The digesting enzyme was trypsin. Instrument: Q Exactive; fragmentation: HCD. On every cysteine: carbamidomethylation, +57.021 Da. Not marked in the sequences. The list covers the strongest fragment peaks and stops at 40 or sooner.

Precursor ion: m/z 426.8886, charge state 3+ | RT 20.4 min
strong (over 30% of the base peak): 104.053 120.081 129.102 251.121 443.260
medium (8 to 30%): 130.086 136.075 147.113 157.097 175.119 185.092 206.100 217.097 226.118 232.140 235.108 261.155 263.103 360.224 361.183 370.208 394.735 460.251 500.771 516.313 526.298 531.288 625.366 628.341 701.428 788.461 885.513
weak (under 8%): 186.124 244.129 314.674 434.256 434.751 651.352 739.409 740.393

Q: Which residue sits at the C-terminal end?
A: K = lysine.

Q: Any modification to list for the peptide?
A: No modification to report.

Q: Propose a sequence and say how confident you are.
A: MFDPSGKGVVNK
Match confidence: 99%

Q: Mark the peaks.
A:
m/z 147.113: y(1)+
m/z 261.155: y(2)+
m/z 360.224: y(3)+
m/z 516.313: y(5)+
m/z 701.428: y(7)+
m/z 788.461: y(8)+
m/z 394.735: y(8)++
m/z 885.513: y(9)+
m/z 443.260: y(9)++
m/z 500.771: y(10)++
m/z 129.102: y(1)-H2O+
m/z 130.086: y(1)-NH3+
m/z 244.129: y(2)-NH3+
m/z 434.256: y(9)-H2O++
m/z 434.751: y(9)-NH3++
m/z 251.121: a(2)+
m/z 157.097: internal GV
m/z 185.092: internal PS
m/z 186.124: internal GK
m/z 235.108: internal FD-CO
m/z 263.103: internal FD
m/z 370.208: internal PSGK
m/z 526.298: internal PSGKGV
m/z 104.053: imm(M)
m/z 120.081: imm(F)

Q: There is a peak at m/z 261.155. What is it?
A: The peak at m/z 261.155 is the ion y(2)+, which here means the last 2 residues (NK), charge 1+.